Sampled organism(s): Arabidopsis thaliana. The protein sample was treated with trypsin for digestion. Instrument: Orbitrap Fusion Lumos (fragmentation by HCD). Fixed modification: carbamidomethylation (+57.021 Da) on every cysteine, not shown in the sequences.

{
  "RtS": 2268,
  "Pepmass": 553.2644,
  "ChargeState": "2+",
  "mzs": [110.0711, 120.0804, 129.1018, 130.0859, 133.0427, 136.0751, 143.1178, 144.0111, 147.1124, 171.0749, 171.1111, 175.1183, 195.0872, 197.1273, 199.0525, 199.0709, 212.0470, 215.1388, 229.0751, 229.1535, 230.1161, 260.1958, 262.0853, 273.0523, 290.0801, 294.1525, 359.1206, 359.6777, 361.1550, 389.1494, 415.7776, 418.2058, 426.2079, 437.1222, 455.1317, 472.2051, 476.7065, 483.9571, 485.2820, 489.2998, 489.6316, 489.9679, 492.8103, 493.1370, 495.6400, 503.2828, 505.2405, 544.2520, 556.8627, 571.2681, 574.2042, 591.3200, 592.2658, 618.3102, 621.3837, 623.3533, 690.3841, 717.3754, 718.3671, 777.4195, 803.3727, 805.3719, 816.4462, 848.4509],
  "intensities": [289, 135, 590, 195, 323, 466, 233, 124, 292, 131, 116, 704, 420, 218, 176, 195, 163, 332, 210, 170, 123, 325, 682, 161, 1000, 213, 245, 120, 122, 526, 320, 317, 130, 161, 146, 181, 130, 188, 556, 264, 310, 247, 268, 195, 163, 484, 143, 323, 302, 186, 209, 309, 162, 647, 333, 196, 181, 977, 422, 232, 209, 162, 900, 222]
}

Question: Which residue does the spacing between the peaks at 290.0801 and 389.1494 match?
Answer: Difference 99.0693, in line with valine (V) (residue mass 99.0684).

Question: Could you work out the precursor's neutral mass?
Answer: First m/z − 1.00728, then × 2: 1104.514 Da.

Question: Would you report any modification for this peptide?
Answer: Negative.

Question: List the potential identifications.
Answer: CEVVDGGELK
Certainty: 0.99

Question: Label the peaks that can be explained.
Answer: 147.1124 -> y1, 260.1958 -> y2, 503.2828 -> y5, 618.3102 -> y6, 717.3754 -> y7, 816.4462 -> y8, 290.0801 -> b2, 389.1494 -> b3, 129.1018 -> y1-H2O, 130.0859 -> y1-NH3, 133.0427 -> a1, 262.0853 -> a2, 361.1550 -> a3, 544.2520 -> p-H2O 2+, 359.1206 -> int DGGE

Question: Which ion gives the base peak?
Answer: The peak at m/z 290.0801 is b2: the first 2 residues (CE), charge 1+.

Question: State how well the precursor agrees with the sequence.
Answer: The calculated m/z is 553.2633, so the error is +1.9 ppm.

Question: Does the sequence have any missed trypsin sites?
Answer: None.